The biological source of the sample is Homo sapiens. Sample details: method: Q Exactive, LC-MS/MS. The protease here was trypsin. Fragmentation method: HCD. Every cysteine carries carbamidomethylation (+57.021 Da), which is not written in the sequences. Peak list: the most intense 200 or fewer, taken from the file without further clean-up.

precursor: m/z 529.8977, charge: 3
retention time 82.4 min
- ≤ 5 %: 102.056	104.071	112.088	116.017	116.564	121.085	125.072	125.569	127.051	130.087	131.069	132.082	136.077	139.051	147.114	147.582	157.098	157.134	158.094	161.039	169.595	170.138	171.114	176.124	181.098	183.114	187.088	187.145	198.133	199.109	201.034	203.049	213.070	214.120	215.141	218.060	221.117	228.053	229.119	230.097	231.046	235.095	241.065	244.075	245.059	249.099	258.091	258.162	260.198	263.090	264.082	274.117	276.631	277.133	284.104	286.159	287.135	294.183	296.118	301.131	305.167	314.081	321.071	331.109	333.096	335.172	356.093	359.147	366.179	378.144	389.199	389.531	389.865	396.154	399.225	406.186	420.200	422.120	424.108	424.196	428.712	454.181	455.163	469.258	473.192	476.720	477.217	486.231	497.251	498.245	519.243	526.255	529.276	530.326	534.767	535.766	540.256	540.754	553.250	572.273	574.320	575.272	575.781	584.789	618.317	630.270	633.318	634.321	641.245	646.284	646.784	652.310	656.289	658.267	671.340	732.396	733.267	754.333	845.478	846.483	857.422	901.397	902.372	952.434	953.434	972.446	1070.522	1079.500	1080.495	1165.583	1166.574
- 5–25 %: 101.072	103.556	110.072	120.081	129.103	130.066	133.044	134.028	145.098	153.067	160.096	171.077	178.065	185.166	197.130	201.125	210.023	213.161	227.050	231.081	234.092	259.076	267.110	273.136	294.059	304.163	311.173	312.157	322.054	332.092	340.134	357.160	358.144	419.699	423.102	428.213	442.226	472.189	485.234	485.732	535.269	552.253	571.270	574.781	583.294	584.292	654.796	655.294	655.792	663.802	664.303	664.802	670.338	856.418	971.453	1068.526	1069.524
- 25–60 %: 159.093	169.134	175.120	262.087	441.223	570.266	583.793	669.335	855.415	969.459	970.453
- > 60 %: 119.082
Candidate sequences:
* TCCPVN(+0.98)WVEHER | 98%
Formula: C66H98N20O22S2 | Monoisotopic mass: 1586.6606 Da | Error: +6.7 ppm | Matched intensity: 55% | Bonds covered: 9 of 11 | Protein match: Asialoglycoprotein receptor 1 (ASGR1, P07306) | Protein positions: 152-163 | Taxon: Homo sapiens | Observed mass: 1586.671 Da | Order not fixed by the main ion series: T1-C2, P4-V5
Ions assigned: 102.056 (immonium E) | 110.072 (immonium H) | 112.088 (immonium R-NH3) | 133.044 (immonium C(cam)) | 158.094 (y(1)-NH3) | 159.093 (immonium W) | 160.096 (immonium W M+1) | 169.134 (internal PV-CO) | 170.138 (internal PV-CO M+1) | 175.120 (y(1)) | 176.124 (y(1) M+1) | 197.130 (internal PV) | 198.133 (internal PV M+1) | 201.125 (internal VE-CO) | 221.117 (y(3)²⁺) | 229.119 (internal VE) | 230.097 (internal CP-CO) | 234.092 (a(2)) | 235.095 (a(2) M+1) | 244.075 (b(2)-H2O) | 249.099 (internal EH-H2O) | 258.091 (internal CP) | 258.162 (internal WV-CO) | 262.087 (b(2)) | 263.090 (b(2) M+1) | 267.110 (internal EH) | 276.631 (y(4)-H2O²⁺) | 277.133 (y(4)-H2O²⁺ M+1) | 286.159 (internal WV) | 287.135 (y(2)-NH3) | 304.163 (y(2)) | 305.167 (y(2) M+1) | 312.157 (internal PVN(+0.98)) | 321.071 (internal CC) | 335.172 (y(5)²⁺) | 357.160 (internal CPV) | 366.179 (internal VEH) | 378.144 (internal EHE-H2O) | 396.154 (internal EHE) | 419.699 (y(6)-NH3²⁺) | 420.200 (y(6)-NH3²⁺ M+1) | 422.120 (b(3)) | 424.196 (y(3)-NH3) | 428.213 (y(6)²⁺) | 428.712 (y(6)²⁺ M+1) | 441.223 (y(3)) | 442.226 (y(3) M+1) | 472.189 (internal CPVN(+0.98)) | 473.192 (internal CPVN(+0.98) M+1) | 476.720 (y(7)-H2O²⁺) | 477.217 (y(7)-H2O²⁺ M+1) | 526.255 (y(8)-H2O²⁺) | 552.253 (y(4)-H2O) | 570.266 (y(4)) | 571.270 (y(4) M+1) | 572.273 (y(4) M+2) | 574.781 (y(9)-H2O²⁺) | 575.272 (y(9)-NH3²⁺) | 583.793 (y(9)²⁺) | 584.292 (y(9)²⁺ M+1) | 584.789 (y(9)²⁺ M+2) | 652.310 (y(5)-NH3) | 654.796 (y(10)-H2O²⁺) | 655.294 (y(10)-NH3²⁺) | 655.792 (y(10)-NH3²⁺ M+1) | 656.289 (y(10)-NH3²⁺ M+2) | 663.802 (y(10)²⁺) | 664.303 (y(10)²⁺ M+1) | 664.802 (y(10)²⁺ M+2) | 669.335 (y(5)) | 670.338 (y(5) M+1) | 671.340 (y(5) M+2) | 733.267 (b(6)) | 855.415 (y(6)) | 856.418 (y(6) M+1) | 857.422 (y(6) M+2) | 952.434 (y(7)-H2O) | 953.434 (y(7)-H2O M+1) | 970.453 (y(7)) | 971.453 (y(7) M+1) | 1166.574 (y(9))